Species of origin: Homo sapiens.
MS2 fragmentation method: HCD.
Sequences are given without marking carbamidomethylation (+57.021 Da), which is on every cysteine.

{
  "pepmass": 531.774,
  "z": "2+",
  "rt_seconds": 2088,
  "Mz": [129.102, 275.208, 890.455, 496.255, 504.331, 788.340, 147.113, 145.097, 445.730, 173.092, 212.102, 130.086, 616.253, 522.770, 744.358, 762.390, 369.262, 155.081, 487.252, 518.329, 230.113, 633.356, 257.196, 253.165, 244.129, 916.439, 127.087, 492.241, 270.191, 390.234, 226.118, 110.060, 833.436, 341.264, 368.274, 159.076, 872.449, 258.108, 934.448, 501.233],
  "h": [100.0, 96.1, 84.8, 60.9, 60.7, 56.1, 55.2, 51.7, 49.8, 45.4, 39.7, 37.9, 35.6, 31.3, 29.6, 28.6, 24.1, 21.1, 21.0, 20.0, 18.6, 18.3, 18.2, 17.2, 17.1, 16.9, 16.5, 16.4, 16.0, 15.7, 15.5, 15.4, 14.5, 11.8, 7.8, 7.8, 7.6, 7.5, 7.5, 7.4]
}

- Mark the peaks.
  y1 +K 147.113; y2 +K 275.208; y3 +D 390.234; y4 +K 518.329; y5 +D 633.356; y7 +AE 833.436; y8 +G 890.455; y8^2 445.730; y9^2 +T 496.255; b2 +AT 173.092; b3 +G 230.113; b8 788.340; b9 +K 916.439; y1-H2O 129.102; y1-NH3 130.086; y2-H2O 257.196; y8-H2O 872.449; y9-H2O^2 487.252; b2-H2O 155.081; b3-H2O 212.102; a2 145.097; prec-H2O^2 522.770; TG internal 159.076; DK internal 244.129; GAE internal 258.108

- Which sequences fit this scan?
  ATGAEDKDKK
P(correct): 99%

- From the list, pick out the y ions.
  y1, y2, y3, y4, y5, y7, y8 and y9.

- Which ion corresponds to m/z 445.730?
  The ion y8^2 accounts for m/z 445.730: the last 8 residues (GAEDKDKK), charge 2+.

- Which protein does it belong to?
  Bifunctional glutamate/proline--tRNA ligase (EPRS1, P07814), residues 955 to 964.

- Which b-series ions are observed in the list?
  b2, b3, b8 and b9.